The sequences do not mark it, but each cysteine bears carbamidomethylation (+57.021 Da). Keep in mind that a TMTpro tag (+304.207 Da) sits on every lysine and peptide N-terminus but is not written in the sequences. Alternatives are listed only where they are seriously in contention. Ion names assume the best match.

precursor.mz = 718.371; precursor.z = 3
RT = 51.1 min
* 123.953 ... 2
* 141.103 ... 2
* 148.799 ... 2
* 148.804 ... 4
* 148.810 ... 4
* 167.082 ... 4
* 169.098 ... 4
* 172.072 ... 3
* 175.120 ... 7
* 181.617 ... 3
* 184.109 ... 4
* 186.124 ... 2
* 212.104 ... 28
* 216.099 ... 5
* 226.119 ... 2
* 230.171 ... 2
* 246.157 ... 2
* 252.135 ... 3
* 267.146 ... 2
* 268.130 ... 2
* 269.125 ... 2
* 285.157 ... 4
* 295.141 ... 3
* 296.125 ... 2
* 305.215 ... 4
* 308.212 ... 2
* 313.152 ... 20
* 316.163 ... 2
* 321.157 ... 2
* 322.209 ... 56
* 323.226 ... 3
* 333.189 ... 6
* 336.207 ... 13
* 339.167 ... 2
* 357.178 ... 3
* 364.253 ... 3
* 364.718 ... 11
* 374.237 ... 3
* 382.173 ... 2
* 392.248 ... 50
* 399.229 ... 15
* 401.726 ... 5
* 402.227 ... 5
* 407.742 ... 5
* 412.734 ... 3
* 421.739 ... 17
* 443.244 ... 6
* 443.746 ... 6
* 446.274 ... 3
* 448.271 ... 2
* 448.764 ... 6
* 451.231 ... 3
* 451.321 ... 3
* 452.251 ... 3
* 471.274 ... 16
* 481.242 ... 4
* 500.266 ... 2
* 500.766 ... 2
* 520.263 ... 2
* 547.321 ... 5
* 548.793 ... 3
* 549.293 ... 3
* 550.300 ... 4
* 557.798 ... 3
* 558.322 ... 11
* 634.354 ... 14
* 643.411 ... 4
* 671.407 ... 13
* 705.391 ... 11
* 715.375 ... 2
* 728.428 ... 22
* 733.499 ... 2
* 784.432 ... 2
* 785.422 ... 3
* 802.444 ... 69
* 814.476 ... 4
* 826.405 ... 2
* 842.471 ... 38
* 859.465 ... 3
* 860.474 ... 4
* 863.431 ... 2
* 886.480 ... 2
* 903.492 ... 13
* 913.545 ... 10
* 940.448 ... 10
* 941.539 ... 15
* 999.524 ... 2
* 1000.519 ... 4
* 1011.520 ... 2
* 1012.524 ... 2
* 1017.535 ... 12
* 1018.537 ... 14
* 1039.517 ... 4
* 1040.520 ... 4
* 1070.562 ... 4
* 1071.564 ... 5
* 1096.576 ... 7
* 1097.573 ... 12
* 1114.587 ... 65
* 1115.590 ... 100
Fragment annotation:
* 175.12 = y1
* 246.16 = y2
* 333.19 = y3
* 446.27 = y4
* 547.32 = y5
* 634.35 = y6
* 705.39 = y7
* 802.44 = y8
* 401.73 = y8^2+
* 903.49 = y9
* 452.25 = y9^2+
* 1017.54 = y10
* 1114.59 = y11
* 557.80 = y11^2+
* 392.25 = b1
* 826.41 = b5
* 940.45 = b6
* 1039.52 = b7
* 316.16 = y3-NH3
* 784.43 = y8-H2O
* 785.42 = y8-NH3
* 443.24 = y9-H2O^2+
* 999.52 = y10-H2O
* 500.27 = y10-H2O^2+
* 1096.58 = y11-H2O
* 548.79 = y11-H2O^2+
* 558.32 = b3-H3PO4
* 671.41 = b4-H3PO4
* 728.43 = b5-H3PO4
* 842.47 = b6-H3PO4
* 941.54 = b7-H3PO4
* 364.25 = a1
* 1011.52 = a7
* 141.10 = int. PA-CO
* 169.10 = int. PA
* 172.07 = int. GN
* 184.11 = int. PN-CO
* 212.10 = int. PN
* 216.10 = int. NT
* 285.16 = int. LGN
* 295.14 = int. PNT-H2O
* 313.15 = int. PNT
* 357.18 = int. TPAS
* 481.24 = int. PNTPA
* 305.22 = intact tag
* 402.23 = y8^2+ 13C
* 443.75 = y9-H2O^2+ 13C
* 500.77 = y10-H2O^2+ 13C
* 1012.52 = a7 13C
* 1018.54 = y10 13C
* 1040.52 = b7 13C
Candidate sequences:
1. SPS(ph)LGNVPNTPASTISAR, 0.95
Modifications: phosphorylation on S3; Theoretical neutral mass: 2152.0850 Da; Intensity explained: 59%; Protein's organism: Mus musculus; Order not fixed by the main ion series: P2-G5

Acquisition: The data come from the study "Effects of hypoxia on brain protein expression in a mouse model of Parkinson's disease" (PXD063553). The sample material stems from Mus musculus. Recorded for this sample: strain: C57BL/6J; material: substantia nigra; extract: phosphopeptide enrichment (Fe-NTA); method: TMTpro multiplex, Orbitrap LC-MS/MS; mixed conditions: alpha-synuclein monomer or preformed fibril injection, normoxia (21% oxygen) or hypoxia (11% oxygen). enzyme=trypsin. Ion dissociation was performed by HCD.